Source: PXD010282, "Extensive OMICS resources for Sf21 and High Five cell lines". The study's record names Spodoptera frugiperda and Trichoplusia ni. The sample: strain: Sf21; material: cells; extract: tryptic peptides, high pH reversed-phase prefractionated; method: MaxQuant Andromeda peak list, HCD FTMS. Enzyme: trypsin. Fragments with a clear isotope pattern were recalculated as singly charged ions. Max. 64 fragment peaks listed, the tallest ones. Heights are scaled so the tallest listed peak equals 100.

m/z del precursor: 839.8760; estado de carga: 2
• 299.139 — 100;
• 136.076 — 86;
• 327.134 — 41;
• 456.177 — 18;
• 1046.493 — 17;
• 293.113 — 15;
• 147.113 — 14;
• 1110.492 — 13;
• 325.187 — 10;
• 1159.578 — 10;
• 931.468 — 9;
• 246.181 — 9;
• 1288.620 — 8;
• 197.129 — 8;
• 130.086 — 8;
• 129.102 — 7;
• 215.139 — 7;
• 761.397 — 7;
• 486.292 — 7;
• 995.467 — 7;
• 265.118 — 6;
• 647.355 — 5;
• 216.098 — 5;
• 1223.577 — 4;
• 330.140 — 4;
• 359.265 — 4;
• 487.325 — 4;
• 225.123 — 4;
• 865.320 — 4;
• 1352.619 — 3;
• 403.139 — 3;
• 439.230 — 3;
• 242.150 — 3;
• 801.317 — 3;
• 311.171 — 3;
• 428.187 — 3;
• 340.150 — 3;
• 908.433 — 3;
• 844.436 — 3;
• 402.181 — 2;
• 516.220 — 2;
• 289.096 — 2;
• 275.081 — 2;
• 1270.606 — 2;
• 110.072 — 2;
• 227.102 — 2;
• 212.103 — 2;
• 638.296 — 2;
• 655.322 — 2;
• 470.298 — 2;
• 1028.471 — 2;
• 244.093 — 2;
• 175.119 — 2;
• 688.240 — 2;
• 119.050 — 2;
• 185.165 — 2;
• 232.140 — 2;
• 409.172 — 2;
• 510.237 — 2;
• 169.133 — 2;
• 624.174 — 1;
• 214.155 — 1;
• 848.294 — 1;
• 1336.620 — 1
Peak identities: y1 = 147.113 | y2 = 246.181 | y3 = 359.265 | y4 = 487.325 | y5 = 647.355 | y6 = 761.397 | y7 = 908.433 | y8 = 995.467 | y9 = 1110.492 | y10 = 1223.577 | y11 = 1352.619 | b2 = 327.134 | b3 = 456.177 | y1-H2O = 129.102 | y1-NH3 = 130.086 | y4-NH3 = 470.298 | y7-CH4SO = 844.436 | y8-CH4SO = 931.468 | y9-CH4SO = 1046.493 | y10-CH4SO = 1159.578 | y11-CH4SO = 1288.620 | a2 = 299.139 | a3 = 428.187 | internal QI-CO = 214.155 | internal QI = 242.150 | internal YE-CO = 265.118 | internal NC(cam) = 275.081 | internal C(cam)Q = 289.096 | internal YE = 293.113 | internal C(cam)QI = 402.181 | internal NC(cam)Q = 403.139 | internal NC(cam)QI = 516.220 | imm Y = 136.076
Sequence: YYEIDSM(ox)NC(cam)QIVK (0.99)
PTMs: oxidation on M7 and carbamidomethylation on C9; Calculated mass: 1677.7378 Da; Precursor mass error: -0.2 ppm; Intensity explained: 82%; Bond coverage: 11 of 12; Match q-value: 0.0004; Measured neutral mass: 1677.737 Da; Stretches of unproven order: none